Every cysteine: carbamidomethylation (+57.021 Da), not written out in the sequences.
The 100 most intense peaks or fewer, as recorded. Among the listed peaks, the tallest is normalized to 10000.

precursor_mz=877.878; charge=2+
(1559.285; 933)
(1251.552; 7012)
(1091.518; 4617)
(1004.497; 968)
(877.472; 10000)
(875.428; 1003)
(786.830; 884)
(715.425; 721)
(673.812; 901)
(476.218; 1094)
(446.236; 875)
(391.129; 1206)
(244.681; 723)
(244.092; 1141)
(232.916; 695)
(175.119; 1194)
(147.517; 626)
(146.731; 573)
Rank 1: AGDM(+15.99)ICSECGLVVGDR
Reliability: 99%
Alternatives: n/a
Formula: C68H115N21O27S3 | Intensity explained: 54% | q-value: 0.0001 | Neutral mass: 1753.741 Da | Residues whose order the peaks leave open: A1-D3, C9-V12, V13-D15
Labelled peaks:
ion	m/z
y1	175.12
y4	446.24
y8	875.43
y9	1004.50
y10	1091.52
y11	1251.55
b3	244.09
b4	391.13
y12-H2O 2+	673.81

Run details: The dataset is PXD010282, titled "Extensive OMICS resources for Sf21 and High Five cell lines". Species in the dataset: Spodoptera frugiperda and Trichoplusia ni. Sample conditions: strain: High Five; material: cells; extract: tryptic peptides, high pH reversed-phase prefractionated; method: MaxQuant Andromeda peak list, HCD FTMS. Proteins were cut into peptides with trypsin. These are deconvoluted peaks, so an ion of higher charge, the precursor included, can appear at its 1+ m/z.